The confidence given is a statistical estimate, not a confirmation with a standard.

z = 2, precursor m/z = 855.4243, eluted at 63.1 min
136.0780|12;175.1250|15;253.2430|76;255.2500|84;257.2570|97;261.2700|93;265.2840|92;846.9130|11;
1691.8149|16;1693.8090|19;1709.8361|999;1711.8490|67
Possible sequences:
- (+304.21)-EYQANGPEDLNR | 60%
- another sequence or form | 40%
Precursor neutral mass: 1708.834 Da
Peak identities:
  136.0780 imm Y
  846.9130 p-NH3^2+
  1709.8361 p

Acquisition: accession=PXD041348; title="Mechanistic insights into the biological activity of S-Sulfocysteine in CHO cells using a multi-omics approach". Taxon: Cricetulus griseus. Conditions of this sample: run type: fraction series; strain: CHO-K1 GS; material: cells; extract: tryptic peptides, high pH reversed-phase fraction; fraction: fraction 1. Protein cleavage by trypsin. The instrument used was timsTOF Pro.